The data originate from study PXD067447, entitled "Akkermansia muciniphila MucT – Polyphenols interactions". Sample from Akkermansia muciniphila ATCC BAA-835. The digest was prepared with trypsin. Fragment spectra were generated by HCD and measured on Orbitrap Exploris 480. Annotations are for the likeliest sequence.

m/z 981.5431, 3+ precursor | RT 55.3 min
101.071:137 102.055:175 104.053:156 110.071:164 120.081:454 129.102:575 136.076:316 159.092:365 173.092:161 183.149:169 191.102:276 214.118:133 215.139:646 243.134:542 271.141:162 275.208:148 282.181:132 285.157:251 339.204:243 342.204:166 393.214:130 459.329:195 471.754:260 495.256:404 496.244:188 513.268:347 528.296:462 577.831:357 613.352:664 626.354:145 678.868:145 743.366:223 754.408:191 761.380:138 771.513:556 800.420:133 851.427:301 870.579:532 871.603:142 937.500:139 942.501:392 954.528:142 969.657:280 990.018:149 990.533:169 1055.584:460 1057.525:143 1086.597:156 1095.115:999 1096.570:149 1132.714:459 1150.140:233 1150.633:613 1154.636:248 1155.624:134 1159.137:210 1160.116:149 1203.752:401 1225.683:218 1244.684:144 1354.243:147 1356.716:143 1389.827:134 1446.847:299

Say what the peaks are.
m/z 101.071: Q immonium
m/z 102.055: a1
m/z 120.081: F immonium
m/z 129.102: y1-H2O
m/z 136.076: Y immonium
m/z 159.092: W immonium
m/z 214.118: internal-VN
m/z 215.139: a2
m/z 243.134: b2
m/z 271.141: internal-VNG
m/z 275.208: y2
m/z 282.181: internal-PIA
m/z 285.157: internal-NGI
m/z 339.204: internal-IQP
m/z 342.204: b3
m/z 459.329: y4
m/z 495.256: b5-H2O
m/z 496.244: b5-NH3
m/z 513.268: b5
m/z 626.354: b6
m/z 754.408: b7
m/z 771.513: y8
m/z 870.579: y9
m/z 954.528: y18++
m/z 969.657: y10
m/z 1086.597: y21-NH3++
m/z 1095.115: y21++
m/z 1132.714: y11
m/z 1150.140: y22-H2O++
m/z 1150.633: y22-NH3++
m/z 1159.137: y22++
m/z 1203.752: y12
m/z 1389.827: y13
m/z 1446.847: y14

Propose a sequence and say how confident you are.
* EIVNGIQPIAFENAGWAYVVGAAIAIKK - 0.99

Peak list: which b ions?
b2, b3, b5, b6 and b7.

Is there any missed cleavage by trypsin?
Number missed: 1, directly after K27.